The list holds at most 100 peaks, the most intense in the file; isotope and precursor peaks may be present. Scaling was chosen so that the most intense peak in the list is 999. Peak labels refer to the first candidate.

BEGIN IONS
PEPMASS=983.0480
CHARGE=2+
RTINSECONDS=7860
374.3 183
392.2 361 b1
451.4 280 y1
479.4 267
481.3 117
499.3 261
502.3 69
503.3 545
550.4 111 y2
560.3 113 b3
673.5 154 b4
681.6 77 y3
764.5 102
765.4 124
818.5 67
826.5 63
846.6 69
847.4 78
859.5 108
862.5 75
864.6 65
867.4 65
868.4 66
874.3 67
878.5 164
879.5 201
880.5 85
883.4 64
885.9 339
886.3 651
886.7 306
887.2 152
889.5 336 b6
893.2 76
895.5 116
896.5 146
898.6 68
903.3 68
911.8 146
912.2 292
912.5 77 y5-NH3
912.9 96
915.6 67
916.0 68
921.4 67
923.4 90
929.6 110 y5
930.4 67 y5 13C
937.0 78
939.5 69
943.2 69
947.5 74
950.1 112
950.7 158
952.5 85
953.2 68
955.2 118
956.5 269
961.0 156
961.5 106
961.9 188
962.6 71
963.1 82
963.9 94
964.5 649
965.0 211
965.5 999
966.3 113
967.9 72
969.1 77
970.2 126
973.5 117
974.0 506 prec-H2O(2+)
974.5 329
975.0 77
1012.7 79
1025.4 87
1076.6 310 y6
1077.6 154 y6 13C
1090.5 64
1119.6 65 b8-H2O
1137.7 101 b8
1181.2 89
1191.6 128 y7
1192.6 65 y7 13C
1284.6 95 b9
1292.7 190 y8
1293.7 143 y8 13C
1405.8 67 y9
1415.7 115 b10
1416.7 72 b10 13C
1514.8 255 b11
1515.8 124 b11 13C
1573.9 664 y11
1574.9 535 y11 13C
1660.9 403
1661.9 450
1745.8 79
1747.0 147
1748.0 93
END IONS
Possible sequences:
#1 (+304.21)-SPALTDFTFMVK(+304.21), 0.99
Elemental formula: C77[13C]14H145N19[15N]2O24S
Bonds covered: 10 of 11
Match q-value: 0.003
Source protein: Propionyl-CoA carboxylase beta chain, mitochondrial (PCCB, P05166)
Position in protein: 207-218
Species: Homo sapiens
Peptide ends: one end was not made by the enzyme
Stretches of unproven order: P2-A3

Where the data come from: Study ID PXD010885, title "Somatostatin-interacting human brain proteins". Organism(s): Homo sapiens. Sample details: material: brain frontal lobe extract; clinical group: non-dementia postmortem; extract: streptavidin affinity capture eluate with biotinylated somatostatin peptide baits; mixed baits: SST28, SST14, SST14Δ7–10 control. Proteins were subjected to digestion with trypsin. Fragmentation by CID; spectra measured on Orbitrap Fusion ETD. Fragment tolerance: 0.5 m/z.